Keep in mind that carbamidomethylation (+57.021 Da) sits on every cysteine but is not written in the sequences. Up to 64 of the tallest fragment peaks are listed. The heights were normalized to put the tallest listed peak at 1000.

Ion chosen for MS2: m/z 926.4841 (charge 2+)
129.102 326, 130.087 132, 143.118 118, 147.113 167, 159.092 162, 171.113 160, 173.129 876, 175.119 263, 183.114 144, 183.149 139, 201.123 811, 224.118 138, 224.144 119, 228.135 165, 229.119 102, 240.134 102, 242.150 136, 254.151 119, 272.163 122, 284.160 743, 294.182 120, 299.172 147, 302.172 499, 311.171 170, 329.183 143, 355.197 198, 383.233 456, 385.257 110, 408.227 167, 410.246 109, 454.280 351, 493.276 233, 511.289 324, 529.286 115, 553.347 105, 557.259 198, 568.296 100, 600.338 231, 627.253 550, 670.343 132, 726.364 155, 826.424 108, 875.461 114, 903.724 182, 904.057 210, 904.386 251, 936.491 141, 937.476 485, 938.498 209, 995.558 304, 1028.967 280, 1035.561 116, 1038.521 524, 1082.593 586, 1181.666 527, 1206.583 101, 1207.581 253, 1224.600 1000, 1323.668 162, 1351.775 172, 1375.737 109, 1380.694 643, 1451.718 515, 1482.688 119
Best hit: TVTVAGVWTGSEQKNFK
Match probability: 99%
Alternatives: none
Chemical formula: C83H130N22O26
Precursor error: +0.5 ppm
Bond coverage: 11 of 16
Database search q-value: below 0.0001
Protein: ABC transporter substrate-binding protein (OGH68_29310, A0ABY6IDS2)
Location: 45-61
Peak annotations:
129.102 326 y1-H2O, 130.087 132 y1-NH3, 143.118 118 int VA-CO, 147.113 167 y1, 159.092 162 imm W, 171.113 160 int VA, 173.129 876 a2, 175.119 263 n/a, 183.114 144 b2-H2O, 183.149 139 n/a, 201.123 811 b2, 224.118 138 n/a, 224.144 119 n/a, 228.135 165 int VAG, 229.119 102 n/a, 240.134 102 n/a, 242.150 136 n/a, 254.151 119 n/a, 272.163 122 n/a, 284.160 743 b3-H2O, 294.182 120 y2, 299.172 147 n/a, 302.172 499 b3, 311.171 170 n/a, 329.183 143 int TVAG, 355.197 198 n/a, 383.233 456 b4-H2O, 385.257 110 n/a, 408.227 167 y3, 410.246 109 n/a, 454.280 351 n/a, 493.276 233 n/a, 511.289 324 b6-H2O, 529.286 115 n/a, 553.347 105 n/a, 557.259 198 n/a, 568.296 100 n/a, 600.338 231 n/a, 627.253 550 n/a, 670.343 132 n/a, 726.364 155 y13^2+, 826.424 108 y15^2+, 875.461 114 n/a, 903.724 182 n/a, 904.057 210 n/a, 904.386 251 n/a, 936.491 141 n/a, 937.476 485 y8, 938.498 209 n/a, 995.558 304 n/a, 1028.967 280 n/a, 1035.561 116 n/a, 1038.521 524 y9, 1082.593 586 n/a, 1181.666 527 n/a, 1206.583 101 y10-H2O, 1207.581 253 y10-NH3, 1224.600 1000 y10, 1323.668 162 y11, 1351.775 172 n/a, 1375.737 109 n/a, 1380.694 643 y12, 1451.718 515 y13, 1482.688 119 n/a

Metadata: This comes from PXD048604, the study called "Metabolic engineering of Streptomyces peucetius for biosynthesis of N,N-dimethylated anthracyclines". The origin of the sample is Streptomyces peucetius subsp. caesius. Digestion enzyme: trypsin. Peptides were fragmented with HCD and the spectra were recorded on Q Exactive HF.